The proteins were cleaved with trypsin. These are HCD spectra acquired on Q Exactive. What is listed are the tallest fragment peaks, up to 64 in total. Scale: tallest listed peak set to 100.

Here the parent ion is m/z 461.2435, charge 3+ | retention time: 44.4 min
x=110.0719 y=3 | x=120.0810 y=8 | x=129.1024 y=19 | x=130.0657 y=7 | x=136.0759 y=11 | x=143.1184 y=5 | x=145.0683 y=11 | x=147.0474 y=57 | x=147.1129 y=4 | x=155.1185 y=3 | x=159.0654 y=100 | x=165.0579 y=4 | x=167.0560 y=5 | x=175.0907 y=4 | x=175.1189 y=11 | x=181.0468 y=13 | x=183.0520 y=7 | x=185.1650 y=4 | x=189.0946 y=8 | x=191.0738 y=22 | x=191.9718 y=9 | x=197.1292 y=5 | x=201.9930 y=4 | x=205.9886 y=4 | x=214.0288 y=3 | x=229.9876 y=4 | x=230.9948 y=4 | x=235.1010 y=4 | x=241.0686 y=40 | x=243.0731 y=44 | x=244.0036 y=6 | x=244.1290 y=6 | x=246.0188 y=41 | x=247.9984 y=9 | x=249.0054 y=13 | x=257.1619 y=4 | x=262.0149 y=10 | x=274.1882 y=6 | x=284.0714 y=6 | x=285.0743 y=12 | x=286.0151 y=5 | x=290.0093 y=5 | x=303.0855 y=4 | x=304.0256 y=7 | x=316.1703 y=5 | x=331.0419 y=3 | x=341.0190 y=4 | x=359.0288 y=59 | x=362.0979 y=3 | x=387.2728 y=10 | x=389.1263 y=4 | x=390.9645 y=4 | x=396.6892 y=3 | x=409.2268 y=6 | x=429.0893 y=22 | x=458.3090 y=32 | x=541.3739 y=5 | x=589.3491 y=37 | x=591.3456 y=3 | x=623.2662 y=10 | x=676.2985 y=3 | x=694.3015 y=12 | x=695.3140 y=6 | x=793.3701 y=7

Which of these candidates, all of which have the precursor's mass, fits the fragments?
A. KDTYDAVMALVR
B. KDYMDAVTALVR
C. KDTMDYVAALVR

A, peptide KDTYDAVMALVR.

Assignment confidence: 0.99
Peaks accounted for: immonium Y = 136.0759, y1 = 175.1189, b2 = 244.1290, y2-NH3 = 257.1619, y2 = 274.1882, y3 = 387.2728, y4 = 458.3090, y5 = 589.3491, b5 = 623.2662, b6-H2O = 676.2985, b6 = 694.3015, b7 = 793.3701